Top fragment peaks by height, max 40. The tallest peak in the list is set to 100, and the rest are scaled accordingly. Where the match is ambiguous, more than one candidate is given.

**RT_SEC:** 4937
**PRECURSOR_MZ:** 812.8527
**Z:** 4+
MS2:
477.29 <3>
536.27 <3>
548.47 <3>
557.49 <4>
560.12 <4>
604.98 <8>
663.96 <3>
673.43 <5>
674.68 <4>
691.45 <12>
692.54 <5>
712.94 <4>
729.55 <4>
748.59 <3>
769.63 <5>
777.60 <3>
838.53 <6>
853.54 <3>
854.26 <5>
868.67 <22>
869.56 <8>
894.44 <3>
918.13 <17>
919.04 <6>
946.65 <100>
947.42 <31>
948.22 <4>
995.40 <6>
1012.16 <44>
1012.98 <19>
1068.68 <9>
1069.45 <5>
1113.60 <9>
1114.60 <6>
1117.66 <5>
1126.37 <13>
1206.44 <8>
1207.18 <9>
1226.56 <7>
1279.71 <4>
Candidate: HEPLTIFC[Carbamidomethyl]DLMGVDYEEMC[Carbamidomethyl]HWLC[Carbamidomethyl]HR (confidence 90%)
Modified residues: carbamidomethylation on C8, carbamidomethylation on C19 and carbamidomethylation on C23
Formula: C141H206N38O41S5
Mass error: +0.3 ppm
Explained intensity: 64%
Bond coverage: 10 of 24
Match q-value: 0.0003
Organism: Mus musculus
Annotated peaks: 477.29 -> b4, 557.49 -> b9(2+), 673.43 -> b6-H2O, 691.45 -> b6, 692.54 -> b6+i, 729.55 -> y10(2+), 838.53 -> b7, 868.67 -> y12(2+), 918.13 -> y13(2+), 946.65 -> y14(2+), 1012.16 -> y15(2+), 1068.68 -> y16(2+) or y7, 1113.60 -> b9, 1114.60 -> b9+i, 1126.37 -> y17(2+), 1226.56 -> b10, 1279.71 -> y19(2+)

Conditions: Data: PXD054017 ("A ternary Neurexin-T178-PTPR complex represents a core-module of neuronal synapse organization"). Organisms in this study: Mus musculus and Rattus norvegicus. enzyme=trypsin. MS/MS fragmentation: CID. The fragment scans are low resolution (about ±0.5 m/z).